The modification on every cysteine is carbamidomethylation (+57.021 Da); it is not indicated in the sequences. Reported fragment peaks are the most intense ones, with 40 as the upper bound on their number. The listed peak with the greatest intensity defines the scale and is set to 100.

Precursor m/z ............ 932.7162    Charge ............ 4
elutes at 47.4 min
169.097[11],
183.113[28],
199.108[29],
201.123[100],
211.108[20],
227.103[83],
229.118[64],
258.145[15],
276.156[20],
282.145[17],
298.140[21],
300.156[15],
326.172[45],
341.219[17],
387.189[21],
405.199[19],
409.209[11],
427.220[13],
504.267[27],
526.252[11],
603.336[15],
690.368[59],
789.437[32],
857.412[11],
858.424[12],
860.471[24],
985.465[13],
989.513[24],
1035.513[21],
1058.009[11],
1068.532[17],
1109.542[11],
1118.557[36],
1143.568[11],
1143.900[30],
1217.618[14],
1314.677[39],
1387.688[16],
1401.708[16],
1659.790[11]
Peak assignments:
- 276.156: y2
- 405.199: y3
- 504.267: y4
- 603.336: y5
- 690.368: y6
- 789.437: y7
- 860.471: y8
- 989.513: y9
- 1118.557: y10
- 1217.618: y11
- 1314.677: y12
- 1401.708: y13
- 1659.790: y15
- 858.424: y23^3
- 1143.568: y31^3
- 229.118: b2
- 300.156: b3
- 526.252: b5
- 258.145: y2-H2O
- 387.189: y3-H2O
- 211.108: b2-H2O
- 282.145: b3-H2O
- 201.123: a2
- 169.097: AP internal
- 199.108: PE-CO internal
- 227.103: PE internal
- 298.140: APE internal
- 326.172: PEV internal
- 427.220: PEVT internal
- 1143.900: y31^3 isotope
Candidate: EVAPEVTTQAEEVKTEQAKEESPVEEAVSVVEEK
Confidence: near certain
Modifications: none
Molecular formula: C158H259N39O64
Mass error: +3.9 ppm
Explained intensity: 85%
Residues whose order the peaks leave open: E1-V2, P4-E5, V6-E11, E12-K19, E33-K34

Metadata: The biological material was derived from Arabidopsis thaliana. The sample: material: whole seedlings; time: 11 days old. Protease for the digest: trypsin. Instrument and fragmentation method: Orbitrap Fusion Lumos, HCD.